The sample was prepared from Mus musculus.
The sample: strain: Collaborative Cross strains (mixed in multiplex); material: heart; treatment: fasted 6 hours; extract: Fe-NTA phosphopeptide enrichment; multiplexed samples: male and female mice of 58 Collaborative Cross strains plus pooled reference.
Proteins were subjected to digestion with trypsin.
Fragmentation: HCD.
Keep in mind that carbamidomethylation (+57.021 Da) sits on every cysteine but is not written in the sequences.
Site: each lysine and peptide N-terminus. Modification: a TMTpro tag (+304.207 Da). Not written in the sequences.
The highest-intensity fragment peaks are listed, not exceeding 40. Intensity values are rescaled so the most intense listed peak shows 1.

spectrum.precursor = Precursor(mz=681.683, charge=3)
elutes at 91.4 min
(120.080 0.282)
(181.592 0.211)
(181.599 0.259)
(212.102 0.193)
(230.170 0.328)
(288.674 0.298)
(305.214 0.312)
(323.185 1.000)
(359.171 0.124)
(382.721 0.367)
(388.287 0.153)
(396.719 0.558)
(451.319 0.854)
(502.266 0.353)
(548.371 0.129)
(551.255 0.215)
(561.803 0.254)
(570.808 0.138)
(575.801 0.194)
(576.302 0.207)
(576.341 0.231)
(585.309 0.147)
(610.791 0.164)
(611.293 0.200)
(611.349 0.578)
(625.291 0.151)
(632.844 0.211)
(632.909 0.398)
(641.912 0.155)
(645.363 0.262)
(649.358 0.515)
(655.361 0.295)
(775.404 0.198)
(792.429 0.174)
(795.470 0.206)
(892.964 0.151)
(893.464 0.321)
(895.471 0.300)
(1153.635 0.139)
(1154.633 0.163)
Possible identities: {"RDS[+79.9663]FPNFLACK": "99%"}
Chemical formula: C76[13C]14H142N19[15N]4O26PS | Calculated mass: 2042.0306 Da | Explained intensity: 56% | Bonds covered: 6 of 10 | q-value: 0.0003 | Protein match: NADH dehydrogenase [ubiquinone] 1 beta subcomplex subunit 7 (Ndufb7, Q9CR61) | Residues: 71-81
Ions assigned:
(120.080 0.282) = imm(F)
(181.592 0.211) = ?
(181.599 0.259) = ?
(212.102 0.193) = int(PN)
(230.170 0.328) = ?
(288.674 0.298) = b2++
(305.214 0.312) = cleaved tag
(323.185 1.000) = b3-H3PO4++
(359.171 0.124) = int(FPN)
(382.721 0.367) = ?
(388.287 0.153) = ?
(396.719 0.558) = b4-H3PO4++
(451.319 0.854) = y1+
(502.266 0.353) = b6-H3PO4++
(548.371 0.129) = ?
(551.255 0.215) = b6++
(561.803 0.254) = ?
(570.808 0.138) = ?
(575.801 0.194) = b7-H3PO4++
(576.302 0.207) = b7-H3PO4++ isotope
(576.341 0.231) = b2+
(585.309 0.147) = ?
(610.791 0.164) = ?
(611.293 0.200) = ?
(611.349 0.578) = y2+
(625.291 0.151) = ?
(632.844 0.211) = ?
(632.909 0.398) = ?
(641.912 0.155) = ?
(645.363 0.262) = b3-H3PO4+
(649.358 0.515) = ?
(655.361 0.295) = ?
(775.404 0.198) = ?
(792.429 0.174) = b4-H3PO4+
(795.470 0.206) = y4+
(892.964 0.151) = ?
(893.464 0.321) = ?
(895.471 0.300) = ?
(1153.635 0.139) = y7+
(1154.633 0.163) = y7+ isotope